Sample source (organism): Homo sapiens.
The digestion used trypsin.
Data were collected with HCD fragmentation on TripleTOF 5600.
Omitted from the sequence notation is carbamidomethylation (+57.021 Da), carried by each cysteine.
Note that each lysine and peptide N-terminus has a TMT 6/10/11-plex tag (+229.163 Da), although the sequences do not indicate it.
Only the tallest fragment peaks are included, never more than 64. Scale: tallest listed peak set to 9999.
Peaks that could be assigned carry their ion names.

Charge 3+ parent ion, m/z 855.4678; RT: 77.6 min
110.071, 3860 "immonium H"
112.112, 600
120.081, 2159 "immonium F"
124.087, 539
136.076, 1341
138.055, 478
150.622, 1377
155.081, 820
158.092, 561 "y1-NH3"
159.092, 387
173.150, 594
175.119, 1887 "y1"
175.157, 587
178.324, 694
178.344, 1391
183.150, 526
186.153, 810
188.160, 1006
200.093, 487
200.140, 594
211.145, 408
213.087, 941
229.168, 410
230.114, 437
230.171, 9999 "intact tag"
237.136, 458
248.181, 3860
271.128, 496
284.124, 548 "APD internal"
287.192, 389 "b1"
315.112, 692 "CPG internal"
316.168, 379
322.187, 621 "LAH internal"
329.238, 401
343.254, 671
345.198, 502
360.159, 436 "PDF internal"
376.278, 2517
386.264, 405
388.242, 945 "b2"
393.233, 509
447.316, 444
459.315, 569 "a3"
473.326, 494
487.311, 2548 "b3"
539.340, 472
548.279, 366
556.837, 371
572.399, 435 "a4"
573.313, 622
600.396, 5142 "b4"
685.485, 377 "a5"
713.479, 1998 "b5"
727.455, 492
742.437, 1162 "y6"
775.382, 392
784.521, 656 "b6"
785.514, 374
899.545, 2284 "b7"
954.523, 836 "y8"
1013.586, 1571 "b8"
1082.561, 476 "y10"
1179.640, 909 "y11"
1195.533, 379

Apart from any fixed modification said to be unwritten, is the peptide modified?
No modifications to list.

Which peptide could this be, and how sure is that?
GTVLLADNVICPGAPDFLAHVR - near certain

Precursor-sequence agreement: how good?
Calculation gives m/z 855.4667, hence an error of +1.2 ppm.

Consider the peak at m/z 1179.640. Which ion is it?
The ion y11 accounts for m/z 1179.640: the last 11 residues (PGAPDFLAHVR), charge 1+.

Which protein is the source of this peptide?
Catechol O-methyltransferase (COMT, P21964), residues 213 to 234.